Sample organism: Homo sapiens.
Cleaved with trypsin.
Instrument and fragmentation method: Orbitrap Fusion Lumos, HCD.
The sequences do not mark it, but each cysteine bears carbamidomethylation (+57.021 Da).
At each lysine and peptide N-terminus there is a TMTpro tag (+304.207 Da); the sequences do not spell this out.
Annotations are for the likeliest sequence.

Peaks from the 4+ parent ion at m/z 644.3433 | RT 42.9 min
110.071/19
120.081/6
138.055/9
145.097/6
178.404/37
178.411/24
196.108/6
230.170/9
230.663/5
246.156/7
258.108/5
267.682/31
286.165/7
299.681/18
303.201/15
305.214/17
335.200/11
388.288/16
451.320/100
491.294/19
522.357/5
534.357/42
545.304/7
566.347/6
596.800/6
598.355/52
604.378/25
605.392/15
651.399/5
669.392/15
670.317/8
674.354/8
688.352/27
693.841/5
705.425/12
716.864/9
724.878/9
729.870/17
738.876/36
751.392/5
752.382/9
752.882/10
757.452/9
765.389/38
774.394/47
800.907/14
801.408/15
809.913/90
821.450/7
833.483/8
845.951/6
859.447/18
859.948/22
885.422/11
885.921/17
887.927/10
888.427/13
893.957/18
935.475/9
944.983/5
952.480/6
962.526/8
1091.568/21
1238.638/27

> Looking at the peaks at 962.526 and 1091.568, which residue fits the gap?
A difference of 129.042 is observed; it matches glutamate (E), residue mass 129.043.

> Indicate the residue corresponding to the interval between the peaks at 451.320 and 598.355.
With a residue mass of 147.035, methionine (M) with oxidation matches the gap of 147.035.

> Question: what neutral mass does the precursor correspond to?
M = (m/z − 1.00728) × 4 = 2573.344 Da.

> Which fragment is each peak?
- 451.32: y1
- 598.36: y2
- 299.68: y2^2+
- 669.39: y3
- 335.20: y3^2+
- 935.48: y14^2+
- 491.29: b1
- 604.38: b2
- 705.43: b3
- 833.48: b4
- 962.53: b5
- 1091.57: b6
- 1238.64: b7
- 688.35: b8^2+
- 738.88: b9^2+
- 774.39: b10^2+
- 809.91: b11^2+
- 859.45: b12^2+
- 534.36: y2-CH4SO
- 267.68: y2-CH4SO^2+
- 605.39: y3-CH4SO
- 303.20: y3-CH4SO^2+
- 729.87: b9-H2O^2+
- 765.39: b10-H2O^2+
- 800.91: b11-H2O^2+
- 893.96: b13-H2O^2+
- 258.11: int QE
- 110.07: imm. H
- 120.08: imm. F
- 305.21: cleaved tag
- 801.41: b11-H2O^2+ isotope
- 859.95: b12^2+ isotope

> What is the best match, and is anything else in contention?
WLTQEEFHTAAVSTAM[Oxidation]K - 99%